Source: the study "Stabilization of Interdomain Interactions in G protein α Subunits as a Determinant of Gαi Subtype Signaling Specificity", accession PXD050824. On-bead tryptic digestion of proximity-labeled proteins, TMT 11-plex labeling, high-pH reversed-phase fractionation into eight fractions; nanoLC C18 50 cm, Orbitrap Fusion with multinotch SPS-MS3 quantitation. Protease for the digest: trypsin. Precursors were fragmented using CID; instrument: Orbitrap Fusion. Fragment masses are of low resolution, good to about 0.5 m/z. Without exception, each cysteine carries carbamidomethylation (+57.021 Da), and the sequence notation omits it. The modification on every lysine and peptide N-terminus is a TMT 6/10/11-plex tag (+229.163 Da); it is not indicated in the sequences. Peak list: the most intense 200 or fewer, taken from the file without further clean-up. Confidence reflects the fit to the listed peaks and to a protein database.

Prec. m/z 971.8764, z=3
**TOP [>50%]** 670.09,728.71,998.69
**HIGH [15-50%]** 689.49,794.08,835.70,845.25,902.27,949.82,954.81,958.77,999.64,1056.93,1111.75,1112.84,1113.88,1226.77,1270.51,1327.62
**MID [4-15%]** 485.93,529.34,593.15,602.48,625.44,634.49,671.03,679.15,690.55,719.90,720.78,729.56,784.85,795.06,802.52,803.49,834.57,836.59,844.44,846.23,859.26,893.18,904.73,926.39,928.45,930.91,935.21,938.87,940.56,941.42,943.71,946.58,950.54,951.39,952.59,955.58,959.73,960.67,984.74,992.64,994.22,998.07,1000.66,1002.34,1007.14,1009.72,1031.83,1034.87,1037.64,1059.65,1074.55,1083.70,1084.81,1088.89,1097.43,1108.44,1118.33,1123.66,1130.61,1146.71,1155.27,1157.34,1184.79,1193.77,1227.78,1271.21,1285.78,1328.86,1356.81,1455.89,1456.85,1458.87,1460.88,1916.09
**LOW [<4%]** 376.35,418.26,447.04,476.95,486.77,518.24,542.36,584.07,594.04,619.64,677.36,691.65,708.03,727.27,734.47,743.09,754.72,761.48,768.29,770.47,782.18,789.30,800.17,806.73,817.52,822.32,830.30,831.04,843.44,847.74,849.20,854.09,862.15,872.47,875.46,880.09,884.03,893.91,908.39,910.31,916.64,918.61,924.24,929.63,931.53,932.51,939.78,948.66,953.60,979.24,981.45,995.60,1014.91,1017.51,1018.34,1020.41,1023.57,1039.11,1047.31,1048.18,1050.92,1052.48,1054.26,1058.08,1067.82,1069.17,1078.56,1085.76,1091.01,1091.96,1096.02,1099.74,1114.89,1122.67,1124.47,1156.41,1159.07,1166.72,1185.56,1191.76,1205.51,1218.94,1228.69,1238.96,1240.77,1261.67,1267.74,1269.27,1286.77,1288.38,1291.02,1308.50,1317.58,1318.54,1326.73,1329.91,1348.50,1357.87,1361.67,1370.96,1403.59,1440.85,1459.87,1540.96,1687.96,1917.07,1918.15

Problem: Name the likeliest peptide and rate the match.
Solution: AVEGPSTVLTTAVMTDLPVISNILSR
Confidence: confident, 99%

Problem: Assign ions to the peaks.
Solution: [(998.69, "y9"), (728.71, "b13²⁺"), (794.08, "b14²⁺"), (958.77, "b17²⁺"), (999.64, "y9 M+1"), (1270.51, "b23²⁺"), (689.49, "y6"), (1327.62, "y12"), (902.27, "b16²⁺"), (1111.75, "y10"), (835.70, "b15-H2O²⁺"), (1056.93, "b19²⁺"), (949.82, "b17-H2O²⁺"), (1226.77, "y11"), (802.52, "y7"), (1227.78, "y11 M+1"), (893.18, "b16-H2O²⁺"), (844.44, "b15²⁺"), (679.15, "b12²⁺"), (602.48, "y5"), (952.59, "b8-H2O"), (998.07, "b18-H2O²⁺"), (1285.78, "b11"), (1083.70, "b9"), (1458.87, "y13"), (1455.89, "b13"), (1456.85, "b13 M+1"), (690.55, "y6 M+1"), (803.49, "y7 M+1"), (1084.81, "b9 M+1"), (1916.09, "b17"), (1356.81, "b12"), (529.34, "b3"), (1459.87, "y13 M+1"), (1166.72, "b10-H2O"), (770.47, "b6"), (1917.07, "b17 M+1"), (1357.87, "b12 M+1"), (953.60, "b8-H2O M+1"), (1267.74, "b11-H2O"), (1286.77, "b11 M+1"), (1687.96, "b15")]